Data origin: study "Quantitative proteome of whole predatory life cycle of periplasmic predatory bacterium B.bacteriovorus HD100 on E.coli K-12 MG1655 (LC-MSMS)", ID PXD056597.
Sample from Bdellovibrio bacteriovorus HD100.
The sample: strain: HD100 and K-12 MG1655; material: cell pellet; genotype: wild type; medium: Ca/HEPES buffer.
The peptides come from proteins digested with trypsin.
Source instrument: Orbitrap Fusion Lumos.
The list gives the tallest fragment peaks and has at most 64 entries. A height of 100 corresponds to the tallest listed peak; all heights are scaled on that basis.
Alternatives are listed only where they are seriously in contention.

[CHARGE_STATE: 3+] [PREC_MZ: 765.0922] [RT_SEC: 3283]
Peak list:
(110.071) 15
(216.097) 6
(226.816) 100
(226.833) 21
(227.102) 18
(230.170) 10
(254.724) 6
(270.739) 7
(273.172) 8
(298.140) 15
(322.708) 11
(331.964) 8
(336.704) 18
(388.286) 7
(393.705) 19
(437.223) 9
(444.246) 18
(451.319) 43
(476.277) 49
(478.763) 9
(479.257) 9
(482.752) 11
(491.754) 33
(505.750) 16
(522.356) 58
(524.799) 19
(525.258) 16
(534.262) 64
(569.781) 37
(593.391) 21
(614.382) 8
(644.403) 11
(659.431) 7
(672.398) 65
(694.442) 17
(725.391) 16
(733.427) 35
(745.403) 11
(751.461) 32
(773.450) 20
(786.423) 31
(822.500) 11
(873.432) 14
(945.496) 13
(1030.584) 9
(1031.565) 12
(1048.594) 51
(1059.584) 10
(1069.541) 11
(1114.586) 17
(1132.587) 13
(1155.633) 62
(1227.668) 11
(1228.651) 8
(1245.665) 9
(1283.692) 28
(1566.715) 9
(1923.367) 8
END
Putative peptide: [TMTpro]-GNPVNTSGTLPEAGTAAK[TMTpro] (secure, 99%)
PTMs: a TMTpro tag on the N-terminus and a TMTpro tag on K18
Molecular formula: C86[13C]14H167N23[15N]4O33
Calculated monoisotopic mass: 2292.2571 Da
Backbone bonds with an ion: 10 of 17
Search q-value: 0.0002
Precursor neutral mass: 2292.255 Da
Assignments: int. PEA at 298.140, y1 at 451.319, b2 at 476.277, y2 at 522.356, y8^2 at 524.799, y3 at 593.391, a4 at 644.403, b4 at 672.398, y4 at 694.442, y5 at 751.461, y6 at 822.500, y8-18 at 1030.584, y8-17 at 1031.565, y8 at 1048.594, b9-18 at 1114.586, b9 at 1132.587, b10-18 at 1227.668, b10-17 at 1228.651, b10 at 1245.665